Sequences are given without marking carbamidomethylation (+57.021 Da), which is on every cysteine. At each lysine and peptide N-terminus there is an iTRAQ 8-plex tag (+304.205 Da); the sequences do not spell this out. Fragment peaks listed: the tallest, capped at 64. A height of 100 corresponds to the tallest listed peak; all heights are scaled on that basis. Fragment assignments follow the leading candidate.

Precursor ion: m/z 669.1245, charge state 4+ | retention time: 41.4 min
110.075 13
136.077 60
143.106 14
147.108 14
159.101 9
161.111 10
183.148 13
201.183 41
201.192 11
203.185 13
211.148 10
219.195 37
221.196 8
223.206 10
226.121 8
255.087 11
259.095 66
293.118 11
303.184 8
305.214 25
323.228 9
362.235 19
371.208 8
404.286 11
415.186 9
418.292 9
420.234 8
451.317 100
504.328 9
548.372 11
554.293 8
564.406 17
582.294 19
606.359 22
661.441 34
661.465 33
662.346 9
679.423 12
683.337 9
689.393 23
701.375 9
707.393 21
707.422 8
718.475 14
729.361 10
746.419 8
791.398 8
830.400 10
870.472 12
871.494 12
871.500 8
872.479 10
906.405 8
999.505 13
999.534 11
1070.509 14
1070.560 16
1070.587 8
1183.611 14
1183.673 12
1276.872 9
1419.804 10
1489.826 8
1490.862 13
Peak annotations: 451.317: y1, 564.406: y2, 661.465: y3, 1490.862: y11, 362.235: b1, 606.359: b3, 707.393: b4, 870.472: b5, 999.505: b6, 1070.560: b7, 1183.611: b8, 689.393: b4-H2O, 582.294: internal-PPSSVN, 136.077: immonium Y, 305.214: tag ion
Matches:
1) GPFTYEALPPSSVNFTPLK (high, 99%)
Modified residues: only the fixed ones; Chemical formula: C112[13C]14H193N27[15N]2O34; Intensity explained: 39%; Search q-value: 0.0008; Order not fixed by the main ion series: P2-F3, P9-T16

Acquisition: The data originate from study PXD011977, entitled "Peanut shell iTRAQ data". The biological source of the sample is Arachis hypogaea. Recorded for this sample: run type: fraction series; material: shell; extract: high-pH reversed-phase peptide fraction; itraq channels: mixed treatment conditions. The peptides come from proteins digested with trypsin. MS/MS acquired on TripleTOF 5600.